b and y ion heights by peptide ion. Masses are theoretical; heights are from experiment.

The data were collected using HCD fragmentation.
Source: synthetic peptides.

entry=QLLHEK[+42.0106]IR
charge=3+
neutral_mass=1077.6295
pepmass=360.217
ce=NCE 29
m/z;intensità;assegnazione
175.119;19;y1+
288.203;17;y2+
362.709;100;y5++
419.251;24;y6++
458.309;28;y3+
475.793;2;y7++
587.351;80;y4+
621.336;4;b5+
724.410;15;y5+
837.494;1;y6+

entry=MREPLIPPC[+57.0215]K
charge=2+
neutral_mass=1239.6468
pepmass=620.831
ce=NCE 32
m/z;intensità;assegnazione
147.113;12;y1+
288.149;3;b2+
307.143;6;y2+
314.168;2;b5++
370.710;1;b6++
404.196;18;y3+
417.191;5;b3+
419.236;6;b7++
467.763;1;b8++
501.249;96;y4+
614.333;2;y5+
627.328;18;b5+
740.412;100;b6+
824.470;2;y7+
837.465;3;b7+
953.512;1;y8+
1094.549;3;b9+

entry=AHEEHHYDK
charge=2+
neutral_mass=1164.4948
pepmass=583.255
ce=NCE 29
m/z;intensità;assegnazione
147.113;18;y1+
209.103;100;b2+
262.140;29;y2+
338.146;16;b3+
425.203;33;y3+
510.202;35;b8++
547.736;70;y8++
562.262;19;y4+
699.321;18;y5+
741.306;28;b6+
828.363;20;y6+
904.370;38;b7+
957.406;94;y7+
1019.397;17;b8+

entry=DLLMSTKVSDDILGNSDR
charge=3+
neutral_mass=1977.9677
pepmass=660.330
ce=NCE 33
m/z;intensità;assegnazione
175.119;17;y1+
229.118;48;b2+
342.202;23;b3+
377.178;3;y3+
473.243;2;b4+
491.221;13;y4+
548.242;100;y5+
659.832;10;y12++
661.326;63;y6+
710.357;5;y13++
753.873;8;y14++
774.410;10;y7+
819.394;22;y15++
875.936;8;y16++
888.486;8;b8+
889.437;9;y8+
975.518;2;b9+
1004.464;5;y9+
1090.545;6;b10+
1091.496;32;y10+
1190.565;16;y11+
1205.572;26;b11+
1318.660;7;y12+

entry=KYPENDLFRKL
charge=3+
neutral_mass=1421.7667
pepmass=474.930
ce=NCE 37
m/z;intensità;assegnazione
132.102;6;y1+
260.197;11;y2+
282.187;5;y4++
292.166;15;b2+
338.729;10;y5++
389.218;3;b3+
396.242;2;y6++
416.298;21;y3+
453.264;6;y7++
517.785;6;y8++
518.261;10;b4+
563.366;100;y4+
566.311;48;y9++
646.343;3;b10++
647.843;3;y10++
676.450;45;y5+
747.331;10;b6+
791.477;23;y6+
905.520;44;y7+
1034.563;37;y8+
1131.616;5;y9+

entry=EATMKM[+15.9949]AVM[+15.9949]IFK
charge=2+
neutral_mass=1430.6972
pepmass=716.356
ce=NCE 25
m/z;intensità;assegnazione
147.113;67;y1+
201.087;17;b2+
294.181;100;y2+
302.135;38;b3+
407.265;27;y3+
433.175;14;b4+
500.272;20;y8++
513.227;61;b9++
554.301;32;y4+
561.270;11;b5+
565.792;27;y9++
569.769;32;b10++
616.316;91;y10++
643.303;18;b11++
651.835;40;y11++
653.369;16;y5+
724.406;47;y6+
779.343;9;b7+
871.442;76;y7+
878.411;20;b8+
999.537;48;y8+
1025.446;23;b9+
1130.577;14;y9+
1138.531;36;b10+
1285.599;23;b11+

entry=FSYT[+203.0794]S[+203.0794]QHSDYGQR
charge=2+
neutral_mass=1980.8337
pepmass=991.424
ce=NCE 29
m/z;intensità;assegnazione
235.108;10;b2+
360.199;18;y3+
398.171;3;b3+
523.262;100;y4+
638.289;17;y5+
725.321;52;y6+
862.380;73;y7+
990.439;26;y8+
1257.527;3;b7+
1280.550;3;y9+

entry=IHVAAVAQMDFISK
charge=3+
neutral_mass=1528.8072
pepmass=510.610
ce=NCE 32
m/z;intensità;assegnazione
147.113;17;y1+
234.145;41;y2+
251.150;23;b2+
296.184;1;b6++
331.703;8;b7++
347.229;17;y3+
350.219;23;b3+
370.686;1;y6++
421.256;21;b4+
492.293;100;b5+
494.297;27;y4+
591.361;92;b6+
609.324;44;y5+
662.398;24;b7+
740.365;60;y6+
790.457;9;b8+
868.423;18;y7+
939.460;11;y8+

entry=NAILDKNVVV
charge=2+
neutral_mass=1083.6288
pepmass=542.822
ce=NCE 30
m/z;intensità;assegnazione
118.086;44;y1+
186.087;95;b2+
217.155;47;y2+
299.171;96;b3+
385.214;10;b7++
412.255;18;b4+
434.748;7;b8++
527.282;8;b5+
558.361;5;y5+
655.377;15;b6+
673.388;16;y6+
769.420;75;b7+
786.472;56;y7+
868.489;100;b8+
899.556;23;y8+
967.557;15;b9+